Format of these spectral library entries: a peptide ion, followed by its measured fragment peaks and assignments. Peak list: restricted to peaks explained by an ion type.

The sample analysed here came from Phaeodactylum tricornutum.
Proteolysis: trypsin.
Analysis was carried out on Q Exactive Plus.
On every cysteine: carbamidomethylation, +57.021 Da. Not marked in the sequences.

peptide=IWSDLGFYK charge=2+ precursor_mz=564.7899
86.097 ... 100 [immonium L/I]
120.081 ... 33 [immonium F]
159.091 ... 18 [immonium W]
129.102 ... 17 [y_1-H2O]
272.175 ... 16 [a_2]
136.075 ... 15 [immonium Y]
829.405 ... 15 [y_7]
310.175 ... 11 [y_2]
627.348 ... 11 [y_5]
147.112 ... 10 [y_1]
84.081 ... 10 [immonium K-NH3]
514.266 ... 6 [y_4]
373.170 ... 5 [int(SDLG)]
457.245 ... 5 [y_3]
1015.489 ... 5 [y_8]
130.086 ... 5 [y_1-NH3]
300.169 ... 5 [b_2]
143.118 ... 5 [int(LG-CO)]
742.376 ... 3 [y_6]
201.123 ... 3 [int(DL-CO)]
171.112 ... 3 [int(LG)]
318.181 ... 2 [int(LGF)]
292.166 ... 2 [y_2-H2O]
229.117 ... 2 [int(DL)]
88.040 ... 2 [immonium D]
502.229 ... 2 [b_4]
Match probability: 99%

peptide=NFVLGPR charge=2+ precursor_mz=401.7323
86.097 ... 100 [immonium L/I]
72.081 ... 41 [immonium V]
120.081 ... 27 [immonium F]
234.123 ... 24 [a_2]
70.066 ... 23 [immonium P]
175.119 ... 23 [y_1]
442.276 ... 20 [y_4]
541.345 ... 17 [y_5]
329.192 ... 11 [y_3]
185.164 ... 10 [int(VL-CO)]
262.118 ... 6 [b_2]
312.166 ... 6 [y_3-NH3]
87.056 ... 6 [a_1]
213.159 ... 5 [int(VL)]
361.186 ... 4 [b_3]
158.092 ... 4 [y_1-NH3]
255.144 ... 4 [y_2-NH3]
688.412 ... 3 [y_6]
272.172 ... 3 [y_2]
271.176 ... 2 [y_5²⁺]
Match probability: 99%

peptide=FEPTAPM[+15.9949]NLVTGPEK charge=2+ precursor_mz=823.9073
1101.558 ... 100 [y_10]
1037.557 ... 80 [y_10-CH4SO]
551.281 ... 77 [y_10²⁺]
252.133 ... 72 [int(PTA-H2O)]
181.096 ... 67 [int(PT-H2O)]
685.851 ... 60 [y_13²⁺]
249.122 ... 58 [a_2]
120.080 ... 56 [immonium F]
531.275 ... 46 [y_5]
199.107 ... 37 [int(PT)]
129.102 ... 35 [y_1-H2O]
277.116 ... 34 [b_2]
270.142 ... 28 [int(PTA)]
430.228 ... 28 [y_4]
171.112 ... 27 [int(PT-CO)]
586.800 ... 24 [y_11²⁺]
147.113 ... 22 [y_1]
630.351 ... 21 [y_6]
1370.697 ... 19 [y_13]
228.134 ... 18 [int(NL)]
519.281 ... 17 [y_10-CH4SO²⁺]
653.849 ... 16 [y_13-CH4SO²⁺]
1172.590 ... 16 [y_11]
472.221 ... 14 [int(PM[+15.9949]NL)]
1108.599 ... 13 [y_11-CH4SO]
1273.624 ... 13 [y_12]
857.463 ... 12 [y_8]
155.081 ... 11 [int(GP)]
258.144 ... 7 [y_2-H2O]
554.799 ... 7 [y_11-CH4SO²⁺]
130.085 ... 7 [y_1-NH3]
676.846 ... 6 [y_13-H2O²⁺]
1004.497 ... 5 [y_9]
173.092 ... 5 [int(TA)]
546.252 ... 5 [b_5]
373.207 ... 5 [y_3]
Match probability: 99%

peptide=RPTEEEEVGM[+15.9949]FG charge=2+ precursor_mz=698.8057
120.081 ... 100 [immonium F]
871.377 ... 42 [b_7]
1027.468 ... 38 [b_9]
223.107 ... 37 [y_2]
205.064 ... 20 [int(GM[+15.9949])]
1174.498 ... 17 [b_10]
942.452 ... 13 [a_8]
970.450 ... 12 [b_8]
1110.499 ... 11 [b_10-CH4SO]
514.238 ... 11 [b_9²⁺]
666.804 ... 11 [parent-CH4SO²⁺]
102.055 ... 10 [immonium E]
742.330 ... 9 [b_6]
843.378 ... 8 [a_7]
436.190 ... 8 [b_7²⁺]
363.165 ... 6 [y_4-CH4SO]
613.286 ... 6 [b_5]
853.372 ... 6 [b_7-H2O]
370.141 ... 5 [y_3]
485.726 ... 5 [b_8²⁺]
1009.453 ... 5 [b_9-H2O]
1010.441 ... 4 [b_9-NH3]
Match probability: 99%

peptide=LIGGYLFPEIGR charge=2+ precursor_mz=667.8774
1108.575 ... 100 [y_10]
199.180 ... 99 [a_2]
571.318 ... 51 [y_5]
718.386 ... 38 [y_6]
120.081 ... 35 [immonium F]
831.468 ... 29 [y_7]
136.075 ... 25 [immonium Y]
278.112 ... 19 [int(GGY)]
227.174 ... 18 [b_2]
391.196 ... 16 [int(IGGY)]
175.118 ... 16 [y_1]
345.222 ... 15 [y_3]
215.138 ... 11 [int(EI-CO)]
143.118 ... 11 [int(IG-CO)]
171.112 ... 10 [int(IG)]
1051.552 ... 10 [y_9]
994.535 ... 10 [y_8]
476.287 ... 9 [a_5]
232.139 ... 8 [y_2]
554.294 ... 7 [y_5-NH3]
102.055 ... 7 [immonium E]
228.133 ... 7 [int(IGG)]
504.283 ... 6 [b_5]
158.092 ... 5 [y_1-NH3]
701.361 ... 4 [y_6-NH3]
284.196 ... 4 [b_3]
1221.667 ... 4 [y_11]
243.132 ... 4 [int(EI)]
227.102 ... 4 [int(PE)]
340.187 ... 4 [int(PEI)]
Match probability: 99%

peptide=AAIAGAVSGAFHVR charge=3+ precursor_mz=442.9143
773.400 ... 100 [y_7]
120.080 ... 51 [immonium F]
686.369 ... 39 [y_6]
200.102 ... 38 [int(AGA)]
175.118 ... 32 [y_1]
115.086 ... 29 [a_2]
157.133 ... 26 [int(AI-CO)]
143.081 ... 23 [b_2]
101.071 ... 19 [int(AG-CO)]
129.065 ... 18 [int(AG)]
387.204 ... 18 [y_7²⁺]
143.117 ... 18 [int(AV-CO)]
228.133 ... 17 [int(GAV)]
256.164 ... 17 [b_3]
872.469 ... 15 [y_8]
558.312 ... 14 [y_4]
185.128 ... 14 [int(AI)]
411.244 ... 11 [y_3]
274.186 ... 9 [y_2]
242.149 ... 8 [int(IAG)]
629.349 ... 8 [y_5]
110.071 ... 8 [immonium H]
187.107 ... 8 [int(VS)]
436.737 ... 7 [y_8²⁺]
343.689 ... 7 [y_6²⁺]
1000.525 ... 7 [y_10]
756.368 ... 6 [y_7-NH3]
216.097 ... 6 [int(SGA)]
394.217 ... 5 [y_3-NH3]
158.092 ... 5 [y_1-NH3]
755.388 ... 5 [y_7-H2O]
171.112 ... 5 [int(AV)]
299.170 ... 4 [int(AGAV)]
Match probability: 99%